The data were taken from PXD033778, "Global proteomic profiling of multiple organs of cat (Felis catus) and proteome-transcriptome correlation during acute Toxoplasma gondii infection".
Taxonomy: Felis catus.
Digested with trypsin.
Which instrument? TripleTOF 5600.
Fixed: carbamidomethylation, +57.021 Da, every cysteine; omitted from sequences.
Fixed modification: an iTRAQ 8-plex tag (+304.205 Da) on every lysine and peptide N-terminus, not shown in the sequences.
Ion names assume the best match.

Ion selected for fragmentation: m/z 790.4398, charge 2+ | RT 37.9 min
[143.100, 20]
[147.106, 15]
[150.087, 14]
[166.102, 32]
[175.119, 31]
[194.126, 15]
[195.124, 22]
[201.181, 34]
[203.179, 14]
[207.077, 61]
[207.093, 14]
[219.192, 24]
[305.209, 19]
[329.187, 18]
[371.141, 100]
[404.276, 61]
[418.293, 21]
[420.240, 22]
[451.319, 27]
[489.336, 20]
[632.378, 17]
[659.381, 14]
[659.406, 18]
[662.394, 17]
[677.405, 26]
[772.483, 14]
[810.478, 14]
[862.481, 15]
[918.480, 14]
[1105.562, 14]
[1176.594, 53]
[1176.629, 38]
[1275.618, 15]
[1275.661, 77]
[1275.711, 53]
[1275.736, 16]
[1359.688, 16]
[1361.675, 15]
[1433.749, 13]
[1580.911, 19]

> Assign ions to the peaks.
404.28  b1
1176.59  y10
175.12  y1
305.21  tag ion
662.39  y5
862.48  y7
1105.56  y9
918.48  b6

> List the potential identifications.
VANEAEFILNR (99%)

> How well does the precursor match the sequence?
Against the calculated m/z of 790.4409, the error is -1.4 ppm.